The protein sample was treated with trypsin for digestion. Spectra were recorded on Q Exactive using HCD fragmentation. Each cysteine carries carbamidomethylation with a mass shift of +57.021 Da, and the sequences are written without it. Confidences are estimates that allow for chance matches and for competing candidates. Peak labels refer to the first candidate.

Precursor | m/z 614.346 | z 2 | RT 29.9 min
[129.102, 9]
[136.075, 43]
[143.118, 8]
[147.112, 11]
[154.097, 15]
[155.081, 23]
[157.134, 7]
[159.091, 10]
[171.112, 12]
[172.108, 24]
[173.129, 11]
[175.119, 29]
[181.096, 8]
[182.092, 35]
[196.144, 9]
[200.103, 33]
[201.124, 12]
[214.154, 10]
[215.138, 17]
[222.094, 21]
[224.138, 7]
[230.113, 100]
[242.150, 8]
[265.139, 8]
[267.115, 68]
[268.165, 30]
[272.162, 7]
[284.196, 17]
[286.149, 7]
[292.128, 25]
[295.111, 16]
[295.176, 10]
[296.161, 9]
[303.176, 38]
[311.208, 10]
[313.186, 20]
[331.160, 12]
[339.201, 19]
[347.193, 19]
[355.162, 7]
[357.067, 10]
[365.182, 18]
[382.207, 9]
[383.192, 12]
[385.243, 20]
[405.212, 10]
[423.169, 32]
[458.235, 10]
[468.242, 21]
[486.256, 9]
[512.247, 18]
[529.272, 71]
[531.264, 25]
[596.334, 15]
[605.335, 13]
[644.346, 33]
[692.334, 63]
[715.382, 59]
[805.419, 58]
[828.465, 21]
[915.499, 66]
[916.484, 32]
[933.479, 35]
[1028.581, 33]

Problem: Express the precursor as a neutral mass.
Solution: Neutral mass = 2 × (m/z − 1.00728) = 1226.677 Da.

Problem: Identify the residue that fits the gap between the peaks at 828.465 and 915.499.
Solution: The residue mass of serine (S) is 87.032, which matches the gap of 87.034.

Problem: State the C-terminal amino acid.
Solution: R (arginine).

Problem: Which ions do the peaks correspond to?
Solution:
ion	m/z
a2	172.11
y1	175.12
b2-18	182.09
b2	200.10
internal-AIS	272.16
y2-17	286.15
b3-18	295.18
b3-17	296.16
y2	303.18
b3	313.19
b4-18	382.21
b4-17	383.19
internal-AISL	385.24
y4	531.26
parent-18^2+	605.34
y5	644.35
y6	715.38
y7	828.47
y8	915.50
y9	1028.58

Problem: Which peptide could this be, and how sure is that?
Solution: QAISLAINNQR (0.99)

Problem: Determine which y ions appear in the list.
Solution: y1, y2, y4, y5, y6, y7, y8 and y9.

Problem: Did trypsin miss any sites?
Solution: No missed cleavages.

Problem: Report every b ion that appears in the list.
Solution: b2 and b3.